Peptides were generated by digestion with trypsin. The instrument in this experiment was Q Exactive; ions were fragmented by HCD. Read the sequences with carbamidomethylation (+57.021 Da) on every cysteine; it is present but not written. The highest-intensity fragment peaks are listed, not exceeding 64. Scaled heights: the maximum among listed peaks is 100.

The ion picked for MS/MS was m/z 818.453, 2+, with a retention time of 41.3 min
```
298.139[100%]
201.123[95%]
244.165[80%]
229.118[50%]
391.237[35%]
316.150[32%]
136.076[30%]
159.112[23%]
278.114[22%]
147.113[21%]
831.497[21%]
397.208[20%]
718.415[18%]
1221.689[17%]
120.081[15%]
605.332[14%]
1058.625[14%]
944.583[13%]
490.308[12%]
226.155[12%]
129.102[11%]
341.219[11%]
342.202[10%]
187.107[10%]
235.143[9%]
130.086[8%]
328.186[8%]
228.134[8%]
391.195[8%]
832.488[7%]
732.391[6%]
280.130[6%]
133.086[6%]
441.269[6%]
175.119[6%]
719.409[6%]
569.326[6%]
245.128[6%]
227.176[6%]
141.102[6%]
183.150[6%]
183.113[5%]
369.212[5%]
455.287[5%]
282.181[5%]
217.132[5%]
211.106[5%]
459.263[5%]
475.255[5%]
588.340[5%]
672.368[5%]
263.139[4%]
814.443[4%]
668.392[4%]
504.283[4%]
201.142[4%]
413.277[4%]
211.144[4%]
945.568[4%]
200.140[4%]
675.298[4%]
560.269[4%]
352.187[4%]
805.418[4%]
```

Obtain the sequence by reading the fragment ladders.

A precursor at m/z 818.453 with charge 2+ means a neutral mass of 1634.891 Da.

Stepping through the y ions from the C-terminus, beginning from water plus a proton (19.018):
y1 147.113: +128.095 = K
y2 244.165: +97.052 = P
y3 391.237: +147.072 = F
y4 490.308: +99.071 = V
y5 605.332: +115.024 = D
y6 718.415: +113.083 = L/I
y7 831.497: +113.082 = L/I
y8 944.583: +113.086 = L/I
y9 1058.625: +114.042 = N
y10 1221.689: +163.064 = Y
Taking the last y ion from MH+ leaves 414.21 = a gap that this step does not resolve

b ions in order from the N-terminus, measured from a proton (1.007):
b2 229.118: +228.111 = possibly D + L/I, or E + V, or M + P (order not shown)
b3 316.150: +87.032 = S

Joining the ladders at b 316.150 and y 1221.689: 99.07 = V

What the steps support is (228.111 Da)SVYNLLLDVFPK; they leave the rest open. Any L could be I.

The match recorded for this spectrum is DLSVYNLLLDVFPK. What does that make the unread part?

DL accounts for the 228.111 gap (calc. 228.111).
The peptide's calculated mass is 1634.892 Da.

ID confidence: secure
Peaks accounted for: imm. F = 120.081; y1-H2O = 129.102; y1-NH3 = 130.086; imm. Y = 136.076; y1 = 147.113; internal-SV-CO = 159.112; internal-SV = 187.107; internal-NL-CO = 200.140; a2 = 201.123; b2-H2O = 211.106; internal-FP-CO = 217.132; y2-H2O = 226.155; internal-LL = 227.176; internal-NL = 228.134; b2 = 229.118; internal-VY-CO = 235.143; y2 = 244.165; internal-FP = 245.128; internal-VY = 263.139; internal-YN = 278.114; b3-H2O = 298.139; b3 = 316.150; internal-LDV = 328.186; internal-NLL = 341.219; internal-LLD = 342.202; internal-YNL = 391.195; y3 = 391.237; b4-H2O = 397.208; internal-LLDV = 441.269; internal-LLLD = 455.287; internal-LDVF = 475.255; y4 = 490.308; internal-YNLL = 504.283; b5-H2O = 560.269; y5 = 605.332; b6-NH3 = 675.298; y6 = 718.415; y7 = 831.497; y8 = 944.583; y9 = 1058.625; y10 = 1221.689